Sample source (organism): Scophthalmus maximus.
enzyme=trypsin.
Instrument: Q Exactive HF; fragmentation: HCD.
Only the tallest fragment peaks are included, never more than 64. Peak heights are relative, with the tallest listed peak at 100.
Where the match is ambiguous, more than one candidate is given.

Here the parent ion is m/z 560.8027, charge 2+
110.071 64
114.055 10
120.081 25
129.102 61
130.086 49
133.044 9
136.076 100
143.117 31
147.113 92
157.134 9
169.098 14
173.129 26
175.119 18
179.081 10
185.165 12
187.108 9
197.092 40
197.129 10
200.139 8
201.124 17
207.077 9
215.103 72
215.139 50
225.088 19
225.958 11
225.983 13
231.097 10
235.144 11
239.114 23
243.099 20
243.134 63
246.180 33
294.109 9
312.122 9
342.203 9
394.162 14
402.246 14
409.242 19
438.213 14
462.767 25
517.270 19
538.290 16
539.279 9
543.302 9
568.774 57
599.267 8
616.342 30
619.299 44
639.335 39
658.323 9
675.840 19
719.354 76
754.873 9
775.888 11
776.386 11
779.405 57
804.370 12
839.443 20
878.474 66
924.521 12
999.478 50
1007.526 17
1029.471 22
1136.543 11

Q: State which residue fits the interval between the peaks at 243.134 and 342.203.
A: The step is 99.069; valine (V) has residue mass 99.068 and matches it.

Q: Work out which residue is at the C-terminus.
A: Arginine (R).

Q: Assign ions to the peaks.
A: 136.076 = imm Y | 175.119 = y1 | 215.139 = a2 | 243.134 = b2 | 342.203 = b3 | 402.246 = y4 | 517.270 = y5 | 616.342 = y6 | 776.386 = b7 | 779.405 = y7 | 878.474 = y8 | 1007.526 = y9

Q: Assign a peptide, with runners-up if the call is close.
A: IEVYVDGGIR
Est. probability: 99%